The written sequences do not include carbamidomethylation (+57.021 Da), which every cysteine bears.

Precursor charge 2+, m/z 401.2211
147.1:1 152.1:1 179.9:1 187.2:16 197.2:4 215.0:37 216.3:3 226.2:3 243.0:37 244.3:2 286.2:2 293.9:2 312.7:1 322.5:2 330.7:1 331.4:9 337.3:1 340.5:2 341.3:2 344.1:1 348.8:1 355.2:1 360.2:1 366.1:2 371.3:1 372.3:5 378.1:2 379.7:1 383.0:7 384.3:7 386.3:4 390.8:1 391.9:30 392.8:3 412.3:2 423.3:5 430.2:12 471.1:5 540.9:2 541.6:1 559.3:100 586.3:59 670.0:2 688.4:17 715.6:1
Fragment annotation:
244.3	y2
331.4	y3
430.2	y4
559.3	y5
688.4	y6
243.0	b2
372.3	b3
471.1	b4
215.0	a2
391.9	prec-H2O++
Best hit: LEEVSPK (prob. 98%)
Modified residues: none; Calculated mass: 800.4280 Da; Precursor error: -0.4 ppm; Explained intensity: 63%

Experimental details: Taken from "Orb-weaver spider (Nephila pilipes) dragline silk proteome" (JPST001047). Species of origin: Nephila pilipes. Recorded for this sample: material: dragline silk. The proteins were cleaved with trypsin. Analysis was carried out on LTQ Orbitrap. Fragments were measured at unit resolution, so match them within 0.5 m/z.